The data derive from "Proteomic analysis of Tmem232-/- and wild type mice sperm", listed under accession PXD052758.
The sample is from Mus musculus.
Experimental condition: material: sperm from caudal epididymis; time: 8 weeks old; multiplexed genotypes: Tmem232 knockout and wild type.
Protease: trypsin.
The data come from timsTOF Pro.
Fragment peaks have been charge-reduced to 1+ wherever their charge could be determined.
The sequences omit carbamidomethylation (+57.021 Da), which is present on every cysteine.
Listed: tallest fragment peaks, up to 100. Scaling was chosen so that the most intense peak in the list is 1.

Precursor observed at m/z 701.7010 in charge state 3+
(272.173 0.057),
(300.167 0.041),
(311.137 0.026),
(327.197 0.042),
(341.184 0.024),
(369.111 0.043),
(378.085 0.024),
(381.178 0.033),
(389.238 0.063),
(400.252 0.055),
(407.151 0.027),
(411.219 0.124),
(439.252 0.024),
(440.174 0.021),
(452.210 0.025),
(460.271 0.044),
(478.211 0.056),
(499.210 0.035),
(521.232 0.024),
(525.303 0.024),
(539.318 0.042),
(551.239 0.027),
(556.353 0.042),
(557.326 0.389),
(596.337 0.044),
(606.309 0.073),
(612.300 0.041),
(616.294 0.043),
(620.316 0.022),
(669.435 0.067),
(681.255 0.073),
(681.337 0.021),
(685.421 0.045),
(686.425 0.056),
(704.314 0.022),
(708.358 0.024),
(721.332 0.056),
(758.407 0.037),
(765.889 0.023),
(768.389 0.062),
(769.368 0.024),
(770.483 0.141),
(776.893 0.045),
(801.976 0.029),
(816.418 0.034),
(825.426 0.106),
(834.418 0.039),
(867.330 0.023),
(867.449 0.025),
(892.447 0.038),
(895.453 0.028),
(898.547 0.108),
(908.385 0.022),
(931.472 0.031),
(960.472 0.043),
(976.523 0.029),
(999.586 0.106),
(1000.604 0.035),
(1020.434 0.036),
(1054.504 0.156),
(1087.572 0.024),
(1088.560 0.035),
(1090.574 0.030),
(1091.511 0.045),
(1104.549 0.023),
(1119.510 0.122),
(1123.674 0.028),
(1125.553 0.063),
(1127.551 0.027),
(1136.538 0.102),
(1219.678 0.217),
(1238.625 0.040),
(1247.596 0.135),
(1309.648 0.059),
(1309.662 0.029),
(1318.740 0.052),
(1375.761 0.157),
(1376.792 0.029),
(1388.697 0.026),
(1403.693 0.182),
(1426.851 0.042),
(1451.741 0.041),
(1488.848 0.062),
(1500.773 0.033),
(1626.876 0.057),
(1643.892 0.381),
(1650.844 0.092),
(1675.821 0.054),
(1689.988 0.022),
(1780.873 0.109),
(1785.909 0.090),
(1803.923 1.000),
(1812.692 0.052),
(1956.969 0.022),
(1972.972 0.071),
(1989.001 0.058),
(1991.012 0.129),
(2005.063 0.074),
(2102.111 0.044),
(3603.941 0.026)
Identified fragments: 1803.923 (y15), 557.326 (y5), 1643.892 (y14), 1785.909 (y15-H2O), 1972.972 (y16-NH3), 389.238 (y3), 1626.876 (y14-NH3), 272.173 (a2), 685.421 (y6), 460.271 (y4), 539.318 (y5-H2O), 1426.851 (y12), 300.167 (b2), 499.210 (b4-H2O), 1123.674 (y10), 378.085 (internal CGC), 439.252 (internal PELV), 1956.969 (b16)
ID: LWCGCFRPELVKPALEK (very high, 99%)
Modifications: only the fixed ones
Bond coverage: 9 of 16
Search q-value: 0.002
Protein: Aldo-keto reductase family 1, member C12 (Akr1c12, Q91X42)
Protein positions: 85-101
Organism: Mus musculus
Residues the ladder does not order: L1-W2, G4-C5, F6-R7, P8-V11, L15-E16